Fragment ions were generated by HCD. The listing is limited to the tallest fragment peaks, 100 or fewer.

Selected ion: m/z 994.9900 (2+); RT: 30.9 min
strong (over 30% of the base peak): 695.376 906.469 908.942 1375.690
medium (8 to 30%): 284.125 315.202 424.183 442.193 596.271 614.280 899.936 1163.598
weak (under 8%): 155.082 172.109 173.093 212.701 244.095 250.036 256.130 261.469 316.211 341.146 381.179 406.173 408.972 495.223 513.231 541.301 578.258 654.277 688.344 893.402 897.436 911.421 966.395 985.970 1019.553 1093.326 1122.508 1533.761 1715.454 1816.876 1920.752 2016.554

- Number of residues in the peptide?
  21 residues in total.

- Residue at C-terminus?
  K = lysine.

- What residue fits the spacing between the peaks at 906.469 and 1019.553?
  Observed 113.084, residue mass 113.084, matched to leucine or isoleucine (L/I).

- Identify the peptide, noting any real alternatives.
  ATPGEGTPDGSLPNPGPEPAK
Probability correct: 99%

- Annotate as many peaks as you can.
  155.08: b2-H2O
173.09: b2
244.10: int. GEG
256.13: int. TPG
284.13: int. PGE
315.20: y3
341.15: int. PGEG
381.18: int. PGPE
442.19: int. PGEGT
495.22: b6-H2O
513.23: b6
541.30: y5
596.27: b7-H2O
614.28: b7
688.34: y14 2+
695.38: y7
899.94: y19-H2O 2+
906.47: y9
908.94: y19 2+
985.97: prec-H2O 2+
1019.55: y10
1163.60: y12
1375.69: y14
1533.76: y16
1816.88: y19